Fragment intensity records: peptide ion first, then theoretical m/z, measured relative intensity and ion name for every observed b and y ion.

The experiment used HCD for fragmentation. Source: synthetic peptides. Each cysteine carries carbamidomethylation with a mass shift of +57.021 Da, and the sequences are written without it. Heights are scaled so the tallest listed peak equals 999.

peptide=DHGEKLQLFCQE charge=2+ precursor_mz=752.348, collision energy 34
148.060	100	y1
253.093	999	b2
276.119	260	y2
310.115	210	b3
404.701	40	b7(2+)
436.150	370	y3
439.157	270	b4
461.243	90	b8(2+)
534.777	80	b9(2+)
567.252	120	b5
583.218	50	y4
614.793	40	b10(2+)
678.822	30	b11(2+)
680.336	160	b6
694.835	10	y11(2+)
696.302	40	y5
808.395	230	b7
824.361	20	y6
921.479	180	b8
937.445	20	y7
1065.540	20	y8
1068.547	150	b9
1228.578	40	b10
1251.604	60	y10

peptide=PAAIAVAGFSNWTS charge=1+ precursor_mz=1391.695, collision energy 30
169.097	160	b2
240.134	659	b3
353.218	470	b4
393.177	30	y3
424.255	999	b5
523.324	480	b6
594.361	280	b7
651.382	270	b8
798.451	110	b9
869.379	60	y8
885.483	60	b10
999.526	70	b11
1185.605	90	b12

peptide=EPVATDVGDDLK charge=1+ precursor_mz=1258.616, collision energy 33
147.113	170	y1
227.103	90	b2
260.197	519	y2
326.171	80	b3
375.224	340	y3
397.208	180	b4
490.251	180	y4
498.256	90	b5
547.272	879	y5
613.283	210	b6
646.341	999	y6
712.351	140	b7
761.368	420	y7
862.415	380	y8
884.400	30	b9
933.452	509	y9
999.427	130	b10
1032.521	80	y10
1112.511	20	b11
1129.573	190	y11

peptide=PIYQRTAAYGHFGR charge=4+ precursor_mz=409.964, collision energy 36
175.119	370	y1
211.144	120	b2
232.140	290	y2
258.638	400	y4(2+)
287.148	80	y5(2+)
368.680	30	y6(2+)
379.209	999	y3
380.211	180	b6(2+)
415.730	30	b7(2+)
516.268	260	y4
568.291	40	y10(2+)
573.289	589	y5
632.321	160	y11(2+)
713.852	420	y12(2+)
736.353	200	y6
807.390	120	y7
878.427	40	y8
901.489	50	b8
979.474	80	y9

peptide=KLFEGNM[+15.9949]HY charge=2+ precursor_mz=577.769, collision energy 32
182.081	52	y1
242.186	207	b2
319.140	517	y2
389.255	121	b3
418.702	17	b7(2+)
457.179	17	y7(2+)
466.175	103	y3
487.232	121	b8(2+)
518.297	52	b4
580.218	34	y4
637.240	413	y5
689.362	69	b6
766.282	258	y6
836.397	189	b7
913.351	999	y7
973.456	52	b8
1026.435	448	y8

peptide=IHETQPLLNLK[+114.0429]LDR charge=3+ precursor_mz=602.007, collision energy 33
175.119	320	y1
251.150	210	b2
290.146	100	y2
305.153	150	b5(2+)
323.188	20	y4(2+)
353.680	260	b6(2+)
379.730	60	y5(2+)
380.193	120	b3
403.230	220	y3
410.222	50	b7(2+)
436.751	40	y6(2+)
481.241	60	b4
523.785	30	b9(2+)
598.362	110	y9(2+)
609.299	999	b5
645.368	450	y4
706.352	90	b6
758.452	230	y5
815.452	30	b13(2+)
819.436	260	b7
872.495	759	y6
932.520	80	b8
985.579	509	y7
1046.563	50	b9
1098.663	50	y8
1195.716	140	y9